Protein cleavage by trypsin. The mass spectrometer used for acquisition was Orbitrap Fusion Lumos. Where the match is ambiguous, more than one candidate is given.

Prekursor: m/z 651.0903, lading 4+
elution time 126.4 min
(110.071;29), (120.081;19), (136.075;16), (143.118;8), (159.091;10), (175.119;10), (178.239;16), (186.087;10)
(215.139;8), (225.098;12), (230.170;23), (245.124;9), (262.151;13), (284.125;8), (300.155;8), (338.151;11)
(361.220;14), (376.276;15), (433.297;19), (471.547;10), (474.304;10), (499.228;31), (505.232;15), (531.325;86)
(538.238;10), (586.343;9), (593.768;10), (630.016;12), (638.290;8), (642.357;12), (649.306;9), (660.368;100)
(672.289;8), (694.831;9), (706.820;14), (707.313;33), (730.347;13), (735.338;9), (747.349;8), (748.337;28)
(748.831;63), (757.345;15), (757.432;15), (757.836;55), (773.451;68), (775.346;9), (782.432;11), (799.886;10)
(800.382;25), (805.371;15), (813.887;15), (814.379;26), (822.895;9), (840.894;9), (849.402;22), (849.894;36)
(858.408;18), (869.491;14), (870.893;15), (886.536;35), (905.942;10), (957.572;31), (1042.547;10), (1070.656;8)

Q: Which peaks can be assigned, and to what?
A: 175.119 [y1], 262.151 [y2], 361.220 [y3], 474.304 [y4], 531.325 [y5], 660.368 [y6], 773.451 [y7], 886.536 [y8], 957.572 [y9], 1070.656 [y10], 186.087 [b2], 499.228 [b7], 849.402 [b11], 822.895 [b18^2], 858.408 [b19^2], 245.124 [y2-17], 642.357 [y6-18], 538.238 [b8-18], 338.151 [b9-18^2], 775.346 [b10-17], 649.306 [b15-18^2], 706.820 [b16-18^2], 707.313 [b16-17^2], 757.345 [b17-18^2], 757.836 [b17-17^2], 813.887 [b18-18^2], 814.379 [b18-17^2], 849.894 [b19-17^2], 905.942 [b20-18^2], 215.139 [int(TL)], 225.098 [int(SH)], 300.155 [int(LEG)], 110.071 [H immonium]

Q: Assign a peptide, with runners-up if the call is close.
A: QGAAGGGGHVGLSHEDTLALLEGLVSR
Match confidence: 99%

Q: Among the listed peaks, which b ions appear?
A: b2, b7, b11, b18 and b19.

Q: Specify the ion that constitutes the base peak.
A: The annotation at m/z 660.368 is y6, which stands for the last 6 residues (EGLVSR), charge 1+.